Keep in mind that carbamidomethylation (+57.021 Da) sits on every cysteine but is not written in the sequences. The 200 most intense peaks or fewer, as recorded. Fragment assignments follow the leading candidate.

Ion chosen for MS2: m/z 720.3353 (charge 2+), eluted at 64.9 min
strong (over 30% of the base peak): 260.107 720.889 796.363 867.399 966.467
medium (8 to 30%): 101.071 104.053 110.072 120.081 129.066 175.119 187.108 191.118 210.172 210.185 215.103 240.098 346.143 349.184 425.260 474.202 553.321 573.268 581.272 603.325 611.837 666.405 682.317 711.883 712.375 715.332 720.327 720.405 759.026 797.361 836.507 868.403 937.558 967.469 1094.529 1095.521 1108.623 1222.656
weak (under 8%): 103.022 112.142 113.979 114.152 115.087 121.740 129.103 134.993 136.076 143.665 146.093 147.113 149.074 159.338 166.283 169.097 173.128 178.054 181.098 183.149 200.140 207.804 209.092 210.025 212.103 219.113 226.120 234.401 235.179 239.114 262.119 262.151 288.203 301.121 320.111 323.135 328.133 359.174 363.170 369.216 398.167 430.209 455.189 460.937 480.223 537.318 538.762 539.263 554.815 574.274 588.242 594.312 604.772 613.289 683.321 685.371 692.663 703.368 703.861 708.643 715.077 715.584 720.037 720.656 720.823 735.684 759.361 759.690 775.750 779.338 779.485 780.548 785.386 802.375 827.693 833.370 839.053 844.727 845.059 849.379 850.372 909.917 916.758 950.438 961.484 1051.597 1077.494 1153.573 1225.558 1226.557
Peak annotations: imm. Q 101.071 | imm. M 104.053 | y_1 175.119 | a_2 187.108 | b_2 215.103 | internal MQ 260.107 | y_2 262.151 | b_3-H2O 328.133 | b_3 346.143 | y_3 349.184 | internal VMQ 359.174 | internal MQVA 430.209 | b_4 474.202 | y_4 480.223 | y_10-H2O++ 538.762 | y_10-H2O++ isotope 539.263 | b_5 573.268 | b_5 isotope 574.274 | y_5 581.272 | y_11-NH3++ 604.772 | y_11++ 613.289 | y_6 682.317 | y_6 isotope 683.321 | y_7-NH3 779.338 | y_7 796.363 | y_7 isotope 797.361 | y_8-NH3 850.372 | y_8 867.399 | y_8 isotope 868.403 | y_9 966.467 | y_9 isotope 967.469 | y_10-NH3 1077.494 | y_10 1094.529 | y_11 1225.558 | y_11 isotope 1226.557
Best candidate: DVMQVANTTMSSR
P(correct): 99%
Alternative assignments: -
PTMs: none
Elemental formula: C56H98N18O22S2
Protein match: Insulin-like growth factor 1 receptor (IGF1R, P08069)
Position in protein: 741-753
Neutral mass: 1438.656 Da
Stretches of unproven order: D1-V2
Further peaks fit a co-eluting peptide: AFNGNTGLIQHLR, 2+, precursor 720.89. Ions: b_2 219.113 | y_2 288.203 | y_3 425.260 | y_4 553.321 | y_5 666.405 | y_6 779.485 | y_7 836.507 | y_8 937.558 | y_9 1051.597 | y_10 1108.623 | b_11 1153.573

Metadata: The specimen is from Homo sapiens. Recorded for this sample: strain: U2OS; material: cells; method: Q Exactive HF. The enzyme used for digestion was trypsin. Peptide fragmentation: HCD.